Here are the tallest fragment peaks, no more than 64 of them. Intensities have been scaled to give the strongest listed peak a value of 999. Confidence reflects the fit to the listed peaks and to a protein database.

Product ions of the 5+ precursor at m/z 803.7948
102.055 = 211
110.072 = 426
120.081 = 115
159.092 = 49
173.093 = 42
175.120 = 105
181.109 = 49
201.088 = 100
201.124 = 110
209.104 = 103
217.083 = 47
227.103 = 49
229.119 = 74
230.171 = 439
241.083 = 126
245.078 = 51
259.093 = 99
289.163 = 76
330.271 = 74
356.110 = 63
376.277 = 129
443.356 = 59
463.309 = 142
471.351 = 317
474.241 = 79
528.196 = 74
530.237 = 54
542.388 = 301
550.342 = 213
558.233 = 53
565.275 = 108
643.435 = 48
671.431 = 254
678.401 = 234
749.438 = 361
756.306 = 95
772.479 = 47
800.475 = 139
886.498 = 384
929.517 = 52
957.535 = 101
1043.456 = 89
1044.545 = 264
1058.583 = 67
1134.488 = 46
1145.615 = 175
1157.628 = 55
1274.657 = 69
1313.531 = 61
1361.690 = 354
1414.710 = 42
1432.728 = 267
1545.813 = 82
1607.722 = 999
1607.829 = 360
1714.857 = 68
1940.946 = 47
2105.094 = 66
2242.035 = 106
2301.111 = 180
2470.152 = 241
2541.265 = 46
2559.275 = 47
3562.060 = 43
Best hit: K[TMT6plex]LAEEEDLFDSAHPEEGDLDLASESTAHAQSSK[TMT6plex]
How sure: 0.95
Modifications: a TMT 6/10/11-plex tag on K1 and a TMT 6/10/11-plex tag on K33 | Formula: C165[13C]8H270N42[15N]2O65 | Mass error: -0.2 ppm | Intensity explained: 74% | Backbone bonds with an ion: 23 of 32 | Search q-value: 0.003 | Neutral mass: 4013.938 Da | Order not fixed by the main ion series: K1-L2, F9-H13, P14-E15, E16-D18, L19-D20
Peaks accounted for: {"230.171": "whole tag", "110.072": "immonium H", "886.498": "y6", "749.438": "y5", "1361.690": "y11", "471.351": "b2", "542.388": "b3", "1432.728": "y12", "1044.545": "b7", "671.431": "b4", "2470.152": "b20", "678.401": "y4", "550.342": "y3", "102.055": "immonium E", "2301.111": "y20", "1145.615": "y9", "463.309": "y2", "800.475": "b5", "376.277": "y1", "241.083": "int EE-H2O", "120.081": "immonium F", "201.124": "int DL-CO", "2242.035": "b18", "209.104": "int AH", "957.535": "y7", "201.088": "int AE", "259.093": "int EE", "1545.813": "y13", "229.119": "int DL", "528.196": "int PEEGD", "330.271": "a1", "1274.657": "y10", "1714.857": "b13", "1058.583": "y8", "443.356": "a2", "1157.628": "b8", "929.517": "b6", "245.078": "int ED", "181.109": "int AH-CO", "227.103": "int PE", "643.435": "a4", "772.479": "a5", "217.083": "int SE", "1940.946": "b15", "1414.710": "y12-H2O", "173.093": "int TA"}

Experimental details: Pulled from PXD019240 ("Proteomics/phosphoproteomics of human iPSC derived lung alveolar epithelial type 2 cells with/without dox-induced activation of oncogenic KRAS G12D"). Taxonomy: Homo sapiens. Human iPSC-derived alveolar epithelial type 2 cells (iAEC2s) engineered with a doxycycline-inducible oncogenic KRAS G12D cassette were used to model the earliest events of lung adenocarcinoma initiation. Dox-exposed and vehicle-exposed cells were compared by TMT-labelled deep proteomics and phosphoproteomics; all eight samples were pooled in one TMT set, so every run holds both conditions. The sample: strain: iPSC line with NKX2-1 GFP and SFTPC tdTomato reporters; material: iPSC-derived alveolar epithelial type 2 cells; genotype: doxycycline-inducible KRAS G12D in AAVS1; extract: whole proteome; tmt mix: doxycycline vs vehicle. Digest: trypsin. Source instrument: Q Exactive HF-X. Peaks come from MaxQuant's processed lists, in which most multiply charged fragments are given as 1+.